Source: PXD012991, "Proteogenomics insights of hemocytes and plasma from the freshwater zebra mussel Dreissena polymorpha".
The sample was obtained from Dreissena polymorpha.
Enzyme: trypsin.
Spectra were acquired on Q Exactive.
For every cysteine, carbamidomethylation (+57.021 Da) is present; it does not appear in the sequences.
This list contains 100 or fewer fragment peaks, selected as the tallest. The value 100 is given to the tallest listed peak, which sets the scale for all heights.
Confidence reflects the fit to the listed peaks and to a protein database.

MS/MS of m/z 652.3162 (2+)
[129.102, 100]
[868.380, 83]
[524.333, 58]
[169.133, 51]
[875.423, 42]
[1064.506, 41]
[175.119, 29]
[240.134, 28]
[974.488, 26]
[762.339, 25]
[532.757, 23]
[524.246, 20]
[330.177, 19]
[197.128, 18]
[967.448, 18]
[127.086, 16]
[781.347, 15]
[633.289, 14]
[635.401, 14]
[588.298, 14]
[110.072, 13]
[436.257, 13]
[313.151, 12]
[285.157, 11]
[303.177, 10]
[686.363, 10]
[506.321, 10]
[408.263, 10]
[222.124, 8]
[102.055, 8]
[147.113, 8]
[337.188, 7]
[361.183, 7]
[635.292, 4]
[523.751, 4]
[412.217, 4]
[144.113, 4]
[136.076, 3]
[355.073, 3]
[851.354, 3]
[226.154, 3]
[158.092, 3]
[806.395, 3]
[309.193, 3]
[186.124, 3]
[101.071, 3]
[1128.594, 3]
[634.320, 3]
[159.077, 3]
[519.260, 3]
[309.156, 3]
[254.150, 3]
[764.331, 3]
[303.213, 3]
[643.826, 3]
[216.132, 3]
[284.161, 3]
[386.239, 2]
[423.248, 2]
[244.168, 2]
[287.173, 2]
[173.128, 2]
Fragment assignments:
175.119 → y1 +R
361.183 → y3 +GE
524.246 → y4 +Y
781.347 → y6 +QE
868.380 → y7 +S
967.448 → y8 +V
1064.506 → y9 +P
532.757 → y9++
240.134 → b2 +[Gln->pyro-Glu]-QK
337.188 → b3 +P
436.257 → b4 +V
158.092 → y1-NH3
851.354 → y7-NH3
523.751 → y9-H2O++
222.124 → b2-H2O
634.320 → b6-NH3
309.193 → a3
408.263 → a4
284.161 → internal PVS
412.217 → internal PVSQ
101.071 → immonium Q
102.055 → immonium E
136.076 → immonium Y
Best candidate: [Gln->pyro-Glu]-QKPVSQEYGER - 99%
Error: -2.0 ppm
Matched intensity: 39%
Cleavages seen: 7 of 10
Protein match: Small monomeric GTPase (DPMN_128980, A0A9D4H4Y2)
Neutral mass: 1302.618 Da
Residues the ladder does not order: Q1-K2, Q6-E7, G9-E10